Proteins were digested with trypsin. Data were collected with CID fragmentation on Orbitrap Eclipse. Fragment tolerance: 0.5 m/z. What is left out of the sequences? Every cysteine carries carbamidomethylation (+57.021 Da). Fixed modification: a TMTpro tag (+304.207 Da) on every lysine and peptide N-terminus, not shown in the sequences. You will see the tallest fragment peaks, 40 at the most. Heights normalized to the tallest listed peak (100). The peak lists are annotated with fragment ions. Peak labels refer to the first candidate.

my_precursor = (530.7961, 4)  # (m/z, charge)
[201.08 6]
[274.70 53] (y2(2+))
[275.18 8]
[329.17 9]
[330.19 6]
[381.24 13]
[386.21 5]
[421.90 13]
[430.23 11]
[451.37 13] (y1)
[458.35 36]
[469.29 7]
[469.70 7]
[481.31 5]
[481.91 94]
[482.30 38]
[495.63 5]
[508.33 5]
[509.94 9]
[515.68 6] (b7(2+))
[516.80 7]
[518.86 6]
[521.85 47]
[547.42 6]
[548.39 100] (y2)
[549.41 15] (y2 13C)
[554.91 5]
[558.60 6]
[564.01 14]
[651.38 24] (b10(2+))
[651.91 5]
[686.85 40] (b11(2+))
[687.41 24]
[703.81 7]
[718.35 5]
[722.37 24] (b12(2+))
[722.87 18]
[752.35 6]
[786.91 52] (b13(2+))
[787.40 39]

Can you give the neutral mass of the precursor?
2119.155 Da [(m/z − 1.00728) × 4].

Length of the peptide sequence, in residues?
A total of 15 residues.

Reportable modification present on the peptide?
No reportable modification.

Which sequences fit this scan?
AHYPDAASLAAAEPK, 0.99

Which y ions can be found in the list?
y1 and y2.

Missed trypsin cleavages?
It has none.

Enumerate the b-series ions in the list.
b7, b10, b11, b12 and b13.